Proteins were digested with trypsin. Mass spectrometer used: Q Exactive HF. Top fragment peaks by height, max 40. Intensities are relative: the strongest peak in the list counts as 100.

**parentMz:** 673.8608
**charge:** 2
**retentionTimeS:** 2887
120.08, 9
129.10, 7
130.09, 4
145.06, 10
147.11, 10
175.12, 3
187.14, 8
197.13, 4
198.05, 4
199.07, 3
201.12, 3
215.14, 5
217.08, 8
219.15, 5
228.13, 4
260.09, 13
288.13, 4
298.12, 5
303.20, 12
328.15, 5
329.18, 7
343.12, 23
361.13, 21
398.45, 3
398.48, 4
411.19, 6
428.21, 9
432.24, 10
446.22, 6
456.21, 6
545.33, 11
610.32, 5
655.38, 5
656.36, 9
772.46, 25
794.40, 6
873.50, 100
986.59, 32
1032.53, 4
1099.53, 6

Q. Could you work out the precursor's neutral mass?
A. The expression (m/z − 1.00728) × 2 evaluates to 1345.707 Da.

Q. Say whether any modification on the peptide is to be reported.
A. None.

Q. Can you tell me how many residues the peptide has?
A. Residues: 13.

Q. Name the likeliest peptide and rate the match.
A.
* SGDTITVQLEGVK - firm

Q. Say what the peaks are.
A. 129.10 -> y1-H2O; 130.09 -> y1-NH3; 145.06 -> b2; 147.11 -> y1; 187.14 -> internal TI-CO; 197.13 -> internal TI-H2O; 199.07 -> internal DT-H2O; 201.12 -> internal TV; 215.14 -> internal TI; 217.08 -> internal DT; 228.13 -> internal VQ; 260.09 -> b3; 303.20 -> y3; 329.18 -> internal TVQ; 343.12 -> b4-H2O; 361.13 -> b4; 428.21 -> internal QLEG; 432.24 -> y4; 456.21 -> b5-H2O; 545.33 -> y5; 655.38 -> y6-H2O; 656.36 -> y6-NH3; 772.46 -> y7; 873.50 -> y8; 986.59 -> y9

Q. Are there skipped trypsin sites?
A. Missed cleavages: none.

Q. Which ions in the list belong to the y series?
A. y1, y3, y4, y5, y7, y8 and y9.